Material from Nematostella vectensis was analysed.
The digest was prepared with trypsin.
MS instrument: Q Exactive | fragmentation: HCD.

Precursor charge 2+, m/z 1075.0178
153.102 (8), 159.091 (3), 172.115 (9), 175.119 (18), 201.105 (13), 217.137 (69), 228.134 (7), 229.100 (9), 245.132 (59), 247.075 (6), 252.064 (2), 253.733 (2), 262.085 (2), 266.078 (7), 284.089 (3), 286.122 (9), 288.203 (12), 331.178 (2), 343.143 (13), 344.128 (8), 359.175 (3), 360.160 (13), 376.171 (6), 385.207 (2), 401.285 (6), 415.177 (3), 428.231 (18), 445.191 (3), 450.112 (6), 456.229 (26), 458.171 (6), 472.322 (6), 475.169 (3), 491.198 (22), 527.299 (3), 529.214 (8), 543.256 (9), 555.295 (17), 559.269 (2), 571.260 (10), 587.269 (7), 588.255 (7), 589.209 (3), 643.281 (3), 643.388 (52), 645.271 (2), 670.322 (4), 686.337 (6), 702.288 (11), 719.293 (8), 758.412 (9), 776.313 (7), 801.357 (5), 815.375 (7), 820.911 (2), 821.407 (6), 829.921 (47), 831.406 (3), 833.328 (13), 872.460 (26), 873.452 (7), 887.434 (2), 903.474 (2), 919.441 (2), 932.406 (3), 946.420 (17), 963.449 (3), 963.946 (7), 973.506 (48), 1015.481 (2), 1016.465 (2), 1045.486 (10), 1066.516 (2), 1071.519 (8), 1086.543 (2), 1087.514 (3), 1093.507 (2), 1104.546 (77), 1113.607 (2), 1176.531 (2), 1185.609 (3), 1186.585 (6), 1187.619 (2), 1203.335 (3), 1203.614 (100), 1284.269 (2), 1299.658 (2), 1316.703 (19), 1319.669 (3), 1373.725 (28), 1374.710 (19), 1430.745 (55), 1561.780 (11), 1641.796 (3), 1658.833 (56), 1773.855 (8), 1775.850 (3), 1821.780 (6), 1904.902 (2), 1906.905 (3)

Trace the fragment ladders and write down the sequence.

A precursor at m/z 1075.0178 with charge 2+ means a neutral mass of 2148.021 Da.

y series from the C-terminal end, starting value H2O + H+ (19.018):
y1 175.119: +156.101 = R
y2 288.203: +113.084 = L/I
y3 401.285: +113.082 = L/I
y4 472.322: +71.037 = A
y6 643.388: +171.066 = a gap (could be G + N, in either order)
y7 758.412: +115.024 = D
y8 872.460: +114.048 = N
y9 973.506: +101.046 = T
y10 1104.546: +131.040 = M
y11 1203.614: +99.068 = V
y12 1316.703: +113.089 = L/I
y13 1373.725: +57.022 = G
y14 1430.745: +57.020 = G
y15 1561.780: +131.035 = M
y16 1658.833: +97.053 = P
y17 1773.855: +115.022 = D
y18 1904.902: +131.047 = M
From the last y ion to the whole peptide (MH+): 244.13 = a gap (could be F + P, or L/I + M, in either order)

b ions: N-terminus first, starting mass one proton (1.007):
b2 245.132: +244.125 = a gap (could be F + P, or L/I + M, in either order)
b3 376.171: +131.039 = M
b4 491.198: +115.027 = D
b5 588.255: +97.057 = P
b6 719.293: +131.038 = M
b7 776.313: +57.020 = G
b8 833.328: +57.015 = G
b9 946.420: +113.092 = L/I
b10 1045.486: +99.066 = V
b11 1176.531: +131.045 = M

The steps fix [244.125 Da]MDPMGGLVMTND[171.066 Da]ALLR, where a mass stands for residues that they leave open. Any L could be I.

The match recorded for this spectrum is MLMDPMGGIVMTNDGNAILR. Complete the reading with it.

244.125 = ML (calculated 244.125)
171.066 = GN (calculated 171.064)
Its calculated mass is 2148.020 Da, and the precursor gives 2148.021.

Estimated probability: 0.99
Annotated peaks:
- y1, 175.119
- int(PM-CO), 201.105
- a2, 217.137
- int(GGI), 228.134
- int(PM), 229.100
- b2, 245.132
- int(MD), 247.075
- int(PMG), 286.122
- y2, 288.203
- int(PMGG), 343.143
- int(MDP), 344.128
- int(MGGI), 359.175
- int(LMD), 360.160
- b3, 376.171
- y3, 401.285
- int(PMGGI), 456.229
- y4, 472.322
- int(MDPM), 475.169
- b4, 491.198
- int(PMGGIV), 555.295
- b5, 588.255
- y6, 643.388
- b6, 719.293
- y7, 758.412
- b7, 776.313
- y16-H2O++, 820.911
- y16-NH3++, 821.407
- y16++, 829.921
- b8, 833.328
- y8, 872.460
- y17++, 887.434
- b9, 946.420
- y9, 973.506
- b10, 1045.486
- y10-H2O, 1086.543
- y10-NH3, 1087.514
- y10, 1104.546
- b11, 1176.531
- y11-H2O, 1185.609
- y11-NH3, 1186.585
- y11, 1203.614
- y12, 1316.703
- y13, 1373.725
- y14, 1430.745
- y15, 1561.780
- y16-NH3, 1641.796
- y16, 1658.833
- y17, 1773.855
- y18, 1904.902